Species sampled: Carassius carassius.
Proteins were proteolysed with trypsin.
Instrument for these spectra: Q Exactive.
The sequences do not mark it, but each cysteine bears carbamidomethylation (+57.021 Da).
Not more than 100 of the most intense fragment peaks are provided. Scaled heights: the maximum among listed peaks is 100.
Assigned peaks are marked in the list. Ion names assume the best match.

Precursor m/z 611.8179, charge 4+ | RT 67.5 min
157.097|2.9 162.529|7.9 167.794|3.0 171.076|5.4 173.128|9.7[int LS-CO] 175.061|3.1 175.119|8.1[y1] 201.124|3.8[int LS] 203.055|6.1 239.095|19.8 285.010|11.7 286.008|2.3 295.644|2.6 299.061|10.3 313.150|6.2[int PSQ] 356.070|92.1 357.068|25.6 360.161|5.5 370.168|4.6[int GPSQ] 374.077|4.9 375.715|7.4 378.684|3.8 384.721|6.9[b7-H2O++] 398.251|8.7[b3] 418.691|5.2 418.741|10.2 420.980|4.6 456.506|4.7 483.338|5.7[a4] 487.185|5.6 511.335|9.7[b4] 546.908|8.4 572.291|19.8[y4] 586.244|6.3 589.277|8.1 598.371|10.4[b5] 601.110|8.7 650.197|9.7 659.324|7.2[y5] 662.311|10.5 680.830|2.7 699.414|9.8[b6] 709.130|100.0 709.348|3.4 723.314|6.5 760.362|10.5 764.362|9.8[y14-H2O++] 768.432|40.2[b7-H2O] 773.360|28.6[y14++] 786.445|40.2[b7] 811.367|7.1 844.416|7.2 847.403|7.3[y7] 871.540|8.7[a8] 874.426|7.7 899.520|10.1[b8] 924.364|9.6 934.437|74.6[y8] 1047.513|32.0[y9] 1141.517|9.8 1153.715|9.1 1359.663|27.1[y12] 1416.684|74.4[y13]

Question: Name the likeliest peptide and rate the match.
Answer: RLQLSTSLEGPSQISSTSPYHR 99%

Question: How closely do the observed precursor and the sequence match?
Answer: The error is -1.2 ppm, given a calculated m/z of 611.8187.

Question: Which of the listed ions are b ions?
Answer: b3, b4, b5, b6, b7 and b8.

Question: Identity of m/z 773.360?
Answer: m/z 773.360 is y14++: the last 14 residues (EGPSQISSTSPYHR), charge 2+.